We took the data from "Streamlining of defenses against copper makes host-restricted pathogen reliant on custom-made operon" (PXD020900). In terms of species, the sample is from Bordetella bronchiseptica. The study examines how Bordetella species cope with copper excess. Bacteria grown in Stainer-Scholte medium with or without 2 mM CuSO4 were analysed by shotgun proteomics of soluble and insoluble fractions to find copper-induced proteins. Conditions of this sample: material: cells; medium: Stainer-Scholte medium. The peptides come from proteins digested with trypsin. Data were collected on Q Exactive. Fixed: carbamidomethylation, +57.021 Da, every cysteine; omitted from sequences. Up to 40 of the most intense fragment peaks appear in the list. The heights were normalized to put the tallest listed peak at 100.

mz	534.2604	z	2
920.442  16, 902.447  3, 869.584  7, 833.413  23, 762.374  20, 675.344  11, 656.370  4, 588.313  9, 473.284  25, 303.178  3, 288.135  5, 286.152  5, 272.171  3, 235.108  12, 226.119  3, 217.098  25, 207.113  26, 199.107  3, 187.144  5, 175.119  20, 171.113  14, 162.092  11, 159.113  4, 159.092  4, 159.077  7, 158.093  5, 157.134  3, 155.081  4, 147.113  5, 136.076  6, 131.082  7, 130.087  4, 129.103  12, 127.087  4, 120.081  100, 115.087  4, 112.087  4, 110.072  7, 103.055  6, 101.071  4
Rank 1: FSASSDGIQR, 99%
Monoisotopic mass: 1066.5043 Da
Precursor mass error: +1.8 ppm
Intensity explained: 77%
Cleavages seen: 8 of 9
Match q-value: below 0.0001
Protein's organism: Bordetella bronchiseptica
Observed mass: 1066.506 Da
Order not fixed by the main ion series: G7-I8
Labelled peaks: 175.119: y1, 303.178: y2, 473.284: y4, 588.313: y5, 675.344: y6, 762.374: y7, 833.413: y8, 920.442: y9, 235.108: b2, 158.093: y1-NH3, 286.152: y2-NH3, 217.098: b2-H2O, 288.135: b3-H2O, 207.113: a2, 131.082: int. SA-CO, 159.077: int. SA, 171.113: int. GI, 101.071: imm. Q, 112.087: imm. R-NH3, 120.081: imm. F